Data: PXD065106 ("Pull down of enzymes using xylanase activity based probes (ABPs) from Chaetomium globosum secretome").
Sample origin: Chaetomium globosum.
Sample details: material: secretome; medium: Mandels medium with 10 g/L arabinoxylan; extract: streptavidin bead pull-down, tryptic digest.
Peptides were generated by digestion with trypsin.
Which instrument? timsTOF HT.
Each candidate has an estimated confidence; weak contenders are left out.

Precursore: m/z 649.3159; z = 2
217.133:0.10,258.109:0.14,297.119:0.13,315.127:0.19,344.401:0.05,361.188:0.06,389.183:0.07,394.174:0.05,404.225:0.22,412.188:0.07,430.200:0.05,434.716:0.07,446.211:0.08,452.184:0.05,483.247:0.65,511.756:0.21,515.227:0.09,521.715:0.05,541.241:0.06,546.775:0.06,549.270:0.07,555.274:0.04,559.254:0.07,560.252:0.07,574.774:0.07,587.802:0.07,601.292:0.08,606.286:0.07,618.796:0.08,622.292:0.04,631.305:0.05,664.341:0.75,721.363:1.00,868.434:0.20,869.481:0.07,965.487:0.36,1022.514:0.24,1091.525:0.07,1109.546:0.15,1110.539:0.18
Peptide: STSGPFGPYTQR
Match confidence: 99%
Mods: none
Calculated monoisotopic mass: 1296.6099 Da
Precursor mass error: +5.7 ppm
Matched intensity: 76%
Protein match: Beta-xylosidase C-terminal Concanavalin A-like domain-containing protein (CHGG_05432, Q2H7D3)
Position in protein: 218-229
Fragment assignments: 404.225 is y3; 664.341 is y5; 721.363 is y6; 361.188 is y6++; 868.434 is y7; 434.716 is y7++; 965.487 is y8; 483.247 is y8++; 1022.514 is y9; 511.756 is y9++; 1109.546 is y10; 555.274 is y10++; 430.200 is b5; 549.270 is y4-H2O; 1091.525 is y10-H2O; 258.109 is b3-H2O; 315.127 is b4-H2O; 412.188 is b5-H2O; 559.254 is b6-H2O; 389.183 is internal SGPF